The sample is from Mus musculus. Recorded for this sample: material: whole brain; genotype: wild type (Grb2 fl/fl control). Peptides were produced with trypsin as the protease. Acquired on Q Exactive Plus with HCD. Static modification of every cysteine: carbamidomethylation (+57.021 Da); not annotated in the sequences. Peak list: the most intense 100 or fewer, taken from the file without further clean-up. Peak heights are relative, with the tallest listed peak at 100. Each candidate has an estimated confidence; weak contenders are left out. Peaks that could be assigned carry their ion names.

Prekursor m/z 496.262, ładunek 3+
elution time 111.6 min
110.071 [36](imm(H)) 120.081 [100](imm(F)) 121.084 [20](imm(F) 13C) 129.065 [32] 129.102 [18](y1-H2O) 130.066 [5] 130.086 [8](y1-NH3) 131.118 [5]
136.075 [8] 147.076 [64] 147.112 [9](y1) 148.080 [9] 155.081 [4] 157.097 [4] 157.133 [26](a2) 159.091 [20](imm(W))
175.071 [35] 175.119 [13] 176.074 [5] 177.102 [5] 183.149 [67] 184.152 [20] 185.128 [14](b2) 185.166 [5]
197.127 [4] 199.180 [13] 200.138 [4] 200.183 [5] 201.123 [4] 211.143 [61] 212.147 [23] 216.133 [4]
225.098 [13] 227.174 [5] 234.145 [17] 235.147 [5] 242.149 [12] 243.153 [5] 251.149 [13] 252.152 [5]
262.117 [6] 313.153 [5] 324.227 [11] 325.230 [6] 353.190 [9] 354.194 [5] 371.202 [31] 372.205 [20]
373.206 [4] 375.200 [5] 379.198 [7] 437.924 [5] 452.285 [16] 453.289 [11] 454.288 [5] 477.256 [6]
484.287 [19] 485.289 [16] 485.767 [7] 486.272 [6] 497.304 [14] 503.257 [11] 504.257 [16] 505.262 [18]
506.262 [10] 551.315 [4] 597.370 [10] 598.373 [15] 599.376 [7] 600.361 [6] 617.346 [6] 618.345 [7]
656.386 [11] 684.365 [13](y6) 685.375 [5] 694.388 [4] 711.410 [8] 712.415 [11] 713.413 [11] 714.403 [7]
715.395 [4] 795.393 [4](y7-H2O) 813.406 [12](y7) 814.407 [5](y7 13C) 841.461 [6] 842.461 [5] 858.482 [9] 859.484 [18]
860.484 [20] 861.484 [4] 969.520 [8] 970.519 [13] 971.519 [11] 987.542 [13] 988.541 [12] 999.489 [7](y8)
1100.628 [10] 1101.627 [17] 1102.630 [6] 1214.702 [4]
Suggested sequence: ALVGFWESAEHLK (99%)
Calculated mass: 1485.7616 Da | Intensity explained: 22% | Observed mass: 1485.764 Da | Stretches of unproven order: A1-L2, V3-F5, S8-L12
Probably co-isolated: SSPLIQFNLLHSK (3+, m/z 495.28): b2 175.071, y2 234.145, y3 371.202, y4 484.287, y5 597.370, y6 711.410, y7 858.482